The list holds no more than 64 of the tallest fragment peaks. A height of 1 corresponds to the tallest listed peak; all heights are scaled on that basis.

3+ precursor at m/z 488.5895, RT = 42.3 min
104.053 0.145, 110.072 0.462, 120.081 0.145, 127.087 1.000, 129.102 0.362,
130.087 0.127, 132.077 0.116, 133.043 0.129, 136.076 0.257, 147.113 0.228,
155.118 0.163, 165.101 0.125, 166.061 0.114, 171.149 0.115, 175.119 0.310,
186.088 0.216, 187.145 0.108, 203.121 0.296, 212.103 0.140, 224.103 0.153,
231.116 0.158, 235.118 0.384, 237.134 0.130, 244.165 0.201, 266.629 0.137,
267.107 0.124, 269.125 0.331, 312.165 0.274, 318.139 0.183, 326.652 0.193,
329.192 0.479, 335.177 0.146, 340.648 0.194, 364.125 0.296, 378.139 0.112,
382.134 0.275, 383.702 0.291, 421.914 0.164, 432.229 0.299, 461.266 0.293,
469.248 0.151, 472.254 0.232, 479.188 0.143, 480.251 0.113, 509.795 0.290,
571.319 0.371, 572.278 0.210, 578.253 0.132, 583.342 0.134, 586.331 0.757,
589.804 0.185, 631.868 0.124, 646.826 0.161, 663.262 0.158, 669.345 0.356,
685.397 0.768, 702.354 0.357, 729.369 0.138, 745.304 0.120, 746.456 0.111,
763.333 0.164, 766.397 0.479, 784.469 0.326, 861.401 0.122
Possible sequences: {"(+43.01)-KNC(+57.02)PHVVVGTPGR": "99%"}
Formula: C61H102N22O18S; Mass error: +0.2 ppm; Cleavages seen: 9 of 12; Protein's organism: Homo sapiens; Neutral mass: 1462.747 Da
Peak assignments: 685.40 y7, 586.33 y6, 329.19 y3, 110.07 imm(H), 269.13 b2-NH3, 784.47 y8, 175.12 y1, 461.27 y9++, 509.80 y10++, 312.17 y3-NH3, 340.65 b5++, 589.80 y11++, 646.83 y12++, 663.26 b5-NH3, 469.25 y5-H2O, 133.04 imm(C(cam)), 165.10 y3++, 861.40 b7-NH3, 480.25 b8-H2O++

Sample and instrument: Organism: Homo sapiens. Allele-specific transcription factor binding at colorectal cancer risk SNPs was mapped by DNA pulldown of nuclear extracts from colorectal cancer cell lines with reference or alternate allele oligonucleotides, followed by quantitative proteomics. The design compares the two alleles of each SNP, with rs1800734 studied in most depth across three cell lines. Protein digestion was performed with trypsin. Fragmentation mode: HCD.